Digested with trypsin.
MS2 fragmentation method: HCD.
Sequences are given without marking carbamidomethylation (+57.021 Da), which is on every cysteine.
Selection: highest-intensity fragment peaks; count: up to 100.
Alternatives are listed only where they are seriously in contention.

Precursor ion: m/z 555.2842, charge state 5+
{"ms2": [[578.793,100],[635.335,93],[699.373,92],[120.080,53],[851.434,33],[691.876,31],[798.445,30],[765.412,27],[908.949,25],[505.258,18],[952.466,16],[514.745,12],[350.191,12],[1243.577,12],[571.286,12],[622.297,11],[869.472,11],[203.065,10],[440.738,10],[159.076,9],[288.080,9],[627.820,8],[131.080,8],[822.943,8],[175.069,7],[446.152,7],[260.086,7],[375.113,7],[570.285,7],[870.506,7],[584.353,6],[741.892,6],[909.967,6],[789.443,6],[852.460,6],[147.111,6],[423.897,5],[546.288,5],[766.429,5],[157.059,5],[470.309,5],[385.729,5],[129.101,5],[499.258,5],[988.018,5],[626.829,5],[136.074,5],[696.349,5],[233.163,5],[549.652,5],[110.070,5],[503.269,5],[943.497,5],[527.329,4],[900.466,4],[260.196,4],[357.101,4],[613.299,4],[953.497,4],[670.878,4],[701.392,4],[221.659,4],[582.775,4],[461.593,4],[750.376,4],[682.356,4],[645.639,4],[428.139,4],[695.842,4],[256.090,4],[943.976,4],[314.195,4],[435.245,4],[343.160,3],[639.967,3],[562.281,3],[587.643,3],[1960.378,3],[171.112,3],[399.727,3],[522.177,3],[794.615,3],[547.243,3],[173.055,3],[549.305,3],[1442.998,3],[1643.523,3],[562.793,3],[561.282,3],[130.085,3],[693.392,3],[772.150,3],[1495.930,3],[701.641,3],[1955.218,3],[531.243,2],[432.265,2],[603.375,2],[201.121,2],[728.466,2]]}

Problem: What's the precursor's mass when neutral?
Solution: 2771.385 Da, i.e. (m/z − 1.00728) × 5.

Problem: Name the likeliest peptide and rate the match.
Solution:
  IRSLGGDVASDGDFLIFEGNRYSRK	0.99

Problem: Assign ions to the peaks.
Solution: 120.080: imm. F, 129.101: y1-H2O, 130.085: y1-NH3, 131.080: AS-CO internal, 136.074: imm. Y, 147.111: y1, 159.076: AS internal, 171.112: LG internal, 173.055: GD internal, 175.069: SD-CO internal, 201.121: SL internal, 203.065: SD internal, 260.086: SDG internal, 288.080: DGD internal, 343.160: LGGD internal, 350.191: b7++, 375.113: SDGD internal, 399.727: b8++, 423.897: y10+++, 435.245: b9++, 440.738: y7++, 461.593: y11+++, 470.309: b4, 505.258: y8++, 527.329: b5, 570.285: y9-NH3++, 578.793: y9++, 584.353: b6, 613.299: b13-H2O++, 622.297: b13++, 626.829: y10-NH3++, 635.335: y10++, 682.356: b7-NH3, 691.876: y11++, 695.842: b14++, 696.349: b14++ M+1, 699.373: b7, 765.412: y12++, 798.445: b8, 822.943: y13++, 851.434: y14++, 852.460: b9-NH3, 869.472: b9, 908.949: y15++, 952.466: y16++, 1243.577: b13

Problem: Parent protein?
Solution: Transcription elongation factor SPT5 (SUPT5H, O00267), residues 345 to 369.

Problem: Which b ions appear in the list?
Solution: b4, b5, b6, b7, b8, b9, b13 and b14.

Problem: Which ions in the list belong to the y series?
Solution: y1, y7, y8, y9, y10, y11, y12, y13, y14, y15 and y16.

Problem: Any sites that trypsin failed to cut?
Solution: Cleavage did not occur after R2, R21 and R24; the total is 3.